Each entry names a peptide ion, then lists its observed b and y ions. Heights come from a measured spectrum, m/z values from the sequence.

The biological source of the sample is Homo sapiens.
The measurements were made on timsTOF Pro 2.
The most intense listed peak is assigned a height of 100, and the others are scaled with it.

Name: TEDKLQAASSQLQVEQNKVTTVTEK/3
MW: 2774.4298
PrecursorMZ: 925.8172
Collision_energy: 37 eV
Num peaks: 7
587.3035 100 b5
638.8408 93 y11++
715.3621 37 b6
750.3887 44 b14++
777.4352 68 y7
786.3992 54 b7
1151.6161 41 y21++

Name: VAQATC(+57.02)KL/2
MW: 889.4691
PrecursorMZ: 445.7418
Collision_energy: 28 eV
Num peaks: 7
260.1969 39 y2
420.2275 41 y3
471.2562 50 b5
521.2752 88 y4
592.3123 33 y5
720.3709 100 y6
791.4080 50 y7

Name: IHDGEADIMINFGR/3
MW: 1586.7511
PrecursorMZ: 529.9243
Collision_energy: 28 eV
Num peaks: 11
251.1503 14 b2
379.2088 64 y3
493.2518 100 y4
552.2413 26 b5
606.3358 44 y5
623.2784 62 b6
669.3113 51 y12++
737.3763 61 y6
738.3053 34 b7
851.3893 29 b8
982.4299 14 b9

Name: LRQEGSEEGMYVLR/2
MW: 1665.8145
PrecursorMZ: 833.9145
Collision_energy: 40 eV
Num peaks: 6
288.2030 13 y2
527.2936 87 b4
550.3348 58 y4
738.3967 100 y6
1140.5354 78 y10
1379.6260 49 b12

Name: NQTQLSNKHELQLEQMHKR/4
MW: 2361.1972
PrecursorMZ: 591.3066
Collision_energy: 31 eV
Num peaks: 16
303.2139 46 y2
535.2822 14 y8++
571.3133 14 y4
585.2991 77 b5
591.8242 38 y9++
647.3309 12 b11++
656.3455 16 y10++
699.3719 54 y5
724.8750 35 y11++
828.4145 100 y6
889.4600 70 y14++
941.4985 28 y7
946.0020 25 y15++
1069.5571 52 y8
1182.6412 31 y9
1311.6838 14 y10

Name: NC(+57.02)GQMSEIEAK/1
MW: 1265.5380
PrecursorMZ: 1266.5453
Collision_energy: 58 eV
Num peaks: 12
460.1609 17 b4
460.2766 100 y4
589.3192 76 y5
591.2014 19 b5
676.3512 59 y6
678.2334 22 b6
807.2760 38 b7
807.3917 78 y7
920.3600 83 b8
992.4717 48 y9
1049.4027 24 b9
1120.4398 19 b10